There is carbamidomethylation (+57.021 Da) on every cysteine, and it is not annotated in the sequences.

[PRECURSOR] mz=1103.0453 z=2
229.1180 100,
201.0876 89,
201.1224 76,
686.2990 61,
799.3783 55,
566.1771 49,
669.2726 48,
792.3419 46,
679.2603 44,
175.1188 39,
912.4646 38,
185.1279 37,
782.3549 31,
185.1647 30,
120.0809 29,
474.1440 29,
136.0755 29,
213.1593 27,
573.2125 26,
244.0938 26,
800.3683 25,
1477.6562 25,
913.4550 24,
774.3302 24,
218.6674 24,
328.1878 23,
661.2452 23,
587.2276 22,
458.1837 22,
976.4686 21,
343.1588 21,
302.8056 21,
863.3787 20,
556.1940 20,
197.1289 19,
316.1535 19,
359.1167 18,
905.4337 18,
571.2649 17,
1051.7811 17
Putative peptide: IDNEDVLIM(ox)SESDILAIVEA
Confidence: 90%
Modifications: oxidation on M9
Chemical formula: C94H157N21O37S
Precursor error: -0.4 ppm
Share of listed intensity explained: 58%
Bond coverage: 7 of 19
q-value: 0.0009
Organism: Proteus mirabilis
Order not shown by the fragments: I1-D2, E4-D5, M9-D13, I14-A20
Fragment ions: b2 at 229.1180, y2-H2O at 201.0876, a2 at 201.1224, b6 at 686.2990, b7 at 799.3783, b6-NH3 at 669.2726, b8 at 912.4646, internal-LA at 185.1279, b7-NH3 at 782.3549, internal-VL-CO at 185.1647, internal-DNED at 474.1440, internal-VL at 213.1593, internal-NE at 244.0938, b13 at 1477.6562, internal-DVL at 328.1878, b5 at 587.2276, internal-NEDV at 458.1837, b3 at 343.1588, internal-DNE at 359.1167

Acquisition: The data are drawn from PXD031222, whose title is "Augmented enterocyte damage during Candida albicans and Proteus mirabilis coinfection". Species in the dataset: Candida albicans and Proteus mirabilis HI4320. Experimental condition: strain: HI4320; medium: KBM cell culture medium; treatment: none (unconditioned medium); time: 5 h. Digestion was done with trypsin. MS/MS acquired on Q Exactive HF.